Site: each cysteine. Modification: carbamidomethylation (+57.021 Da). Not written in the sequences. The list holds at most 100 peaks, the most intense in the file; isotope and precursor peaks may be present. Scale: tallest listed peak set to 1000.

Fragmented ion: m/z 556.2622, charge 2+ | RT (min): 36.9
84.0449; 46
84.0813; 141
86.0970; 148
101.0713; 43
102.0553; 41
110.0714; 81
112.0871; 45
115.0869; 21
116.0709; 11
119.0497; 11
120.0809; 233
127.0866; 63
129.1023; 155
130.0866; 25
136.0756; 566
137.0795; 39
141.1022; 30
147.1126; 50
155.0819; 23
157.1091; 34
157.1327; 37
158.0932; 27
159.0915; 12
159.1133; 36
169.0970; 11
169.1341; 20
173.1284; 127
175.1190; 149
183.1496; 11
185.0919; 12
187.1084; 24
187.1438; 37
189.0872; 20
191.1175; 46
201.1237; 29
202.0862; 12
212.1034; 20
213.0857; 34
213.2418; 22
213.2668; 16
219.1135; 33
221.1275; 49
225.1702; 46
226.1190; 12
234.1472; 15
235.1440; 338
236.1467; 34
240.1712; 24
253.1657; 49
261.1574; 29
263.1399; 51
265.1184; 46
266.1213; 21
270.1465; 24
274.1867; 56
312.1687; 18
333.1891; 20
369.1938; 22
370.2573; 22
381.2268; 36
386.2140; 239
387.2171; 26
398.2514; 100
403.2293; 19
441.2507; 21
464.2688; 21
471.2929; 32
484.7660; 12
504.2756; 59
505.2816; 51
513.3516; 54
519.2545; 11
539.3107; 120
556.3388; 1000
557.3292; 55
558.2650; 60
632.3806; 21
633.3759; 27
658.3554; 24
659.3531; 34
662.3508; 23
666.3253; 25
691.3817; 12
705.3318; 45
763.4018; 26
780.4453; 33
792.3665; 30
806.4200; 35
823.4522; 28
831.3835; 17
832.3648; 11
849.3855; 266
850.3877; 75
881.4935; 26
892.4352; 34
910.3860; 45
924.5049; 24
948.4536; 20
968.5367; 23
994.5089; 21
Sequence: YVGSFGDGPGR (99%)
Modified residues: none
Elemental formula: C49H70N14O16
Monoisotopic mass: 1110.5094 Da
Bonds covered: 7 of 10
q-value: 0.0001
Measured neutral mass: 1110.510 Da
Stretches of unproven order: G6-D7, G8-G10
Fragment matches:
- immonium R-NH3, 112.0871
- immonium F, 120.0809
- internal GP-CO, 127.0866
- immonium Y, 136.0756
- immonium Y 13C, 137.0795
- internal GP, 155.0819
- y1-H2O, 157.1091
- y1-NH3, 158.0932
- y1, 175.1190
- internal GPG, 212.1034
- a2, 235.1440
- a2 13C, 236.1467
- b2, 263.1399
- y3-NH3, 312.1687
- y4-NH3, 369.1938
- y4, 386.2140
- y4 13C, 387.2171
- y6, 558.2650
- y7, 705.3318
- y8, 792.3665
- y9-H2O, 831.3835
- y9-NH3, 832.3648
- y9, 849.3855
- y9 13C, 850.3877
- y10, 948.4536

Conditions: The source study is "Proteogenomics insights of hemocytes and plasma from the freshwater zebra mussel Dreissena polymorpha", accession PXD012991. organism=Dreissena polymorpha. Proteolytic enzyme: trypsin. Measurements were performed with Q Exactive as the instrument.